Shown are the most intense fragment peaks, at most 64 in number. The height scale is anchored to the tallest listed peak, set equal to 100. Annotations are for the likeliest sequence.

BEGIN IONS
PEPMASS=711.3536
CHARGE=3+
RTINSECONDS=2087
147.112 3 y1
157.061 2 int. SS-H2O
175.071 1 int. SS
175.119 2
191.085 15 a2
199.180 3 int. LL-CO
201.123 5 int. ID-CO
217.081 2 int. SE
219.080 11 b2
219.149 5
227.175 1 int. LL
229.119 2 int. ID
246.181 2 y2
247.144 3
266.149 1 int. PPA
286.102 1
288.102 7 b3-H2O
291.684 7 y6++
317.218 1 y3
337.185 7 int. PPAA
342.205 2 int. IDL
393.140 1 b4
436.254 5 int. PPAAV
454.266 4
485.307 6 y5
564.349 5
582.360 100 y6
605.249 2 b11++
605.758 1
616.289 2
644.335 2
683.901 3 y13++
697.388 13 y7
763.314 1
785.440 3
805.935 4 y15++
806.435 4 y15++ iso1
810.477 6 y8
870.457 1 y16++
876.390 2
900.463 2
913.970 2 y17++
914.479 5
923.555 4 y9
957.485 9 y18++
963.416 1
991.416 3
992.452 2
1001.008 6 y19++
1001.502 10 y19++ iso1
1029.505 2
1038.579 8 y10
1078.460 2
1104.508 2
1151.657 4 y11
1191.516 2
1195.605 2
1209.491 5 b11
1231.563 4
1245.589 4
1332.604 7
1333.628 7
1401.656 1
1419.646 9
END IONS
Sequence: MSSSEEDSKIDLLDPPAAVK - almost certain
Calculated monoisotopic mass: 2131.0355 Da
Precursor error: +1.6 ppm
Explained intensity: 76%
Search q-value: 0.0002
Residues whose order the peaks leave open: E6-D7, S8-K9, P16-A17

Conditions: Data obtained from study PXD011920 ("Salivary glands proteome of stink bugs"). Conditions of this sample: material: salivary glands (mature females); extract: soluble protein, trypsin digest. Digestion protease: trypsin. The mass spectrometer was Q Exactive Plus.